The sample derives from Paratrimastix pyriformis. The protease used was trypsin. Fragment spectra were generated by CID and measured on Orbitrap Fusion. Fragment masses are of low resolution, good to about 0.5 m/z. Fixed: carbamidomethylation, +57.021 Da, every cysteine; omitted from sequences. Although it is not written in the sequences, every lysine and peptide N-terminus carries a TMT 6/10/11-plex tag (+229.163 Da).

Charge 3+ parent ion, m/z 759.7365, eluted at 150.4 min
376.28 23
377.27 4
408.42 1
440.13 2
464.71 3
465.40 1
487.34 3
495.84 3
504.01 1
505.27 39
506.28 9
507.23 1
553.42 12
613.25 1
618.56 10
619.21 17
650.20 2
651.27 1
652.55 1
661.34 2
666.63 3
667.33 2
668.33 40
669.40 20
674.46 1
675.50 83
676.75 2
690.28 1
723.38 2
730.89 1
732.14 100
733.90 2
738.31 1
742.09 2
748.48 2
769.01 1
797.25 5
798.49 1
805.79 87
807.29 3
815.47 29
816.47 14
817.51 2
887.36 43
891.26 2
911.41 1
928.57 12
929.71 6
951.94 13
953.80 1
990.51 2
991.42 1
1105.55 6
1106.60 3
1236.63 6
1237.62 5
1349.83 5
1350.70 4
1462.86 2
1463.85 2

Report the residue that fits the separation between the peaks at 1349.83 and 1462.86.
A gap of 113.03 fits leucine or isoleucine (L/I), residue mass 113.08.

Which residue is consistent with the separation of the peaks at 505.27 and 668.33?
It works out to 163.06, which fits tyrosine (Y) (residue mass 163.06).

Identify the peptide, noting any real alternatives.
LMTDSNVDMILFYEK [near certain]

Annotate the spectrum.
376.28 y1
505.27 y2
668.33 y3
815.47 y4
928.57 y5
464.71 y5^2+
990.51 b7
495.84 b7^2+
1105.55 b8
553.42 b8^2+
1236.63 b9
619.21 b9^2+
1349.83 b10
675.50 b10^2+
1462.86 b11
732.14 b11^2+
805.79 b12^2+
887.36 b13^2+
951.94 b14^2+
377.27 y1 M+1
506.28 y2 M+1
669.40 y3 M+1
816.47 y4 M+1
929.71 y5 M+1
991.42 b7 M+1
1106.60 b8 M+1
1237.62 b9 M+1
1350.70 b10 M+1
1463.85 b11 M+1